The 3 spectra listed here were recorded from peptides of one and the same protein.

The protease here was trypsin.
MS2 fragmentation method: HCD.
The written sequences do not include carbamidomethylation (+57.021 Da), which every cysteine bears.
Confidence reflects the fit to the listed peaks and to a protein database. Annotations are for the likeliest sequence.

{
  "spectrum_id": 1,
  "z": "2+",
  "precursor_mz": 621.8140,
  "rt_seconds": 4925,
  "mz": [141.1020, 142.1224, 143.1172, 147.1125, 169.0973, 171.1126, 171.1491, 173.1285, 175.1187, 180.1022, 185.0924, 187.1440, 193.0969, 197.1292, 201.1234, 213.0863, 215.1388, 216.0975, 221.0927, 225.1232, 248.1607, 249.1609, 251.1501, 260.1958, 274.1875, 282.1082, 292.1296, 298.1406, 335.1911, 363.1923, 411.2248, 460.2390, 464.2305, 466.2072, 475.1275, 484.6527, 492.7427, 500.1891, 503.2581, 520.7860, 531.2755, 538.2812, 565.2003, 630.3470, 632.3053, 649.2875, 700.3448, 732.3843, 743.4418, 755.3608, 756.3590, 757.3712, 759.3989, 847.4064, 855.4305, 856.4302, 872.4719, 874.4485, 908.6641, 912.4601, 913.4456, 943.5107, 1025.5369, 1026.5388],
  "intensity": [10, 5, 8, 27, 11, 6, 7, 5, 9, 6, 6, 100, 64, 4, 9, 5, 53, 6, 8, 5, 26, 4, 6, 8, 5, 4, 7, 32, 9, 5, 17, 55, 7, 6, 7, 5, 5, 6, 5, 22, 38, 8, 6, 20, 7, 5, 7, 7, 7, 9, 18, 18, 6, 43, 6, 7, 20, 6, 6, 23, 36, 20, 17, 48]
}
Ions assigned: y1 +K (147.1125), y2 +T (248.1607), y3 +D (363.1923), y4 +P (460.2390), y5 +A (531.2755), y6 +V (630.3470), y7 +L (743.4418), y8 +E (872.4719), y9 +A (943.5107), y10^2+ +P (520.7860), b5 (500.1891), y8-17 (855.4305), b3-18 (282.1082), internal PAE (298.1406), internal PAEL (411.2248)
Proposed peptide: DSPAELVAPDTK
How sure: confident

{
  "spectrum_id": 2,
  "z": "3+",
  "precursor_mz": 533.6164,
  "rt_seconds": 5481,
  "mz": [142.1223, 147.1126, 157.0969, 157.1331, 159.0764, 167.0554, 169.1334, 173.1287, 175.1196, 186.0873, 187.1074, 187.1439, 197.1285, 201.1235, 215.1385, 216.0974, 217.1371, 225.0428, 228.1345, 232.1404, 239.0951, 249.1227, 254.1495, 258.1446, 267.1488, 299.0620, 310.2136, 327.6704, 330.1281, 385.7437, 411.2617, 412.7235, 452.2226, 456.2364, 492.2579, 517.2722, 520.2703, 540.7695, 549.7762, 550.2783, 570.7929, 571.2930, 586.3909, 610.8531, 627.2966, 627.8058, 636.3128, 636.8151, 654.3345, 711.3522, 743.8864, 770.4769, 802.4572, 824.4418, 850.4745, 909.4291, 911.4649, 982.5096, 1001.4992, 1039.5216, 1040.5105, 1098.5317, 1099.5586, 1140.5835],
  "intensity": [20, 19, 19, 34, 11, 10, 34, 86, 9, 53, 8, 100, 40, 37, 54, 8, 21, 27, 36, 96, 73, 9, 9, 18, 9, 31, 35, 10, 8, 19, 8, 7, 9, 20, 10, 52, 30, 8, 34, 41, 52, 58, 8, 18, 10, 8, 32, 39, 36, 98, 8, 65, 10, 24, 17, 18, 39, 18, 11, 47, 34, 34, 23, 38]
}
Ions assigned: y1 +R (175.1196), y2 +G (232.1404), y5 +GID (517.2722), y6 +H (654.3345), y6^2+ (327.6704), y7 +G (711.3522), y8 +L (824.4418), y8^2+ (412.7235), y9 +S (911.4649), y9^2+ (456.2364), y10 +A (982.5096), y11 +G (1039.5216), y11^2+ (520.2703), y12 +T (1140.5835), y12^2+ (570.7929), y13^2+ +M (636.3128), b2 +IT (215.1385), y13-18^2+ (627.2966), y13-17^2+ (627.8058), b2-18 (197.1285), b3-18 (310.2136), a2 (187.1439), internal TG (159.0764), internal SL-28 (173.1287), internal SL (201.1235), internal GAS (216.0974), internal SLG (258.1446), y12^2+ 13C (571.2930), y13^2+ 13C (636.8151)
Proposed peptide: ITLMTGASLGHGIDGR
How sure: confident

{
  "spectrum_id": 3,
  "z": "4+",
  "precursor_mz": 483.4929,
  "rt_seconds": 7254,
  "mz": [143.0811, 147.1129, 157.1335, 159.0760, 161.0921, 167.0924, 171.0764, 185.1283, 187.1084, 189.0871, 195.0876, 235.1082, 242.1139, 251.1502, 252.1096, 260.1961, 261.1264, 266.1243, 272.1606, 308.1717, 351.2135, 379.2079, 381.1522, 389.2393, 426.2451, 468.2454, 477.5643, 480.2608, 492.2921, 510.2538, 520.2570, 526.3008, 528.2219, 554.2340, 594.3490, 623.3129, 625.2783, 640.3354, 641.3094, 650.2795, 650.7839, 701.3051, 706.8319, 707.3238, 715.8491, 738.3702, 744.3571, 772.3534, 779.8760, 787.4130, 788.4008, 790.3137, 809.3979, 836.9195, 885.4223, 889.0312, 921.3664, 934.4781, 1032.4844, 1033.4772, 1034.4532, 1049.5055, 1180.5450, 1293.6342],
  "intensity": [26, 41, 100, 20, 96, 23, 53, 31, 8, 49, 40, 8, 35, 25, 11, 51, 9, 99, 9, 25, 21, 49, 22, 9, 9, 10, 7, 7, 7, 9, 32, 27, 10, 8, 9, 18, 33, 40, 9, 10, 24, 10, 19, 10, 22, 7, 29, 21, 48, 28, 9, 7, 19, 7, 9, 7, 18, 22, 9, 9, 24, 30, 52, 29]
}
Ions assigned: y1 +K (147.1129), y2 +I (260.1961), y3 +E (389.2393), y4 +H (526.3008), y5 +N (640.3354), y6 +F (787.4130), y7 +F (934.4781), y8 +D (1049.5055), y9 +M (1180.5450), y10 +L (1293.6342), y11^2+ +H (715.8491), y11^3+ (477.5643), y12^2+ +G (744.3571), y13^2+ +A (779.8760), y13^3+ (520.2570), b2 +TS (189.0871), y5-17 (623.3129), y8-17 (1032.4844), b2-18 (171.0764), b3-18 (242.1139), a2 (161.0921), internal AI-28 (157.1335), internal SA (159.0760), internal GH-28 (167.0924), internal AI (185.1283), internal GH (195.0876), internal HL (251.1502), internal NH (252.1096), internal AGH (266.1243), internal SAI (272.1606), internal GHL (308.1717), internal IAGH (379.2079), internal NHE (381.1522), internal FNHE (528.2219)
Proposed peptide: TSAIAGHLMDFFNHEIK
How sure: confident

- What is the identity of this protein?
  Acetyl-CoA hydrolase/transferase family protein (Bd1620, Q6MMK7, Bdellovibrio bacteriovorus).

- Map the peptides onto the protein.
  ITLMTGASLGHGIDGR (60-75), DSPAELVAPDTK (221-232), TSAIAGHLMDFFNHEIK (233-249).

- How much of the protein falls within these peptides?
  Out of 495 residues, 45; that is 9%.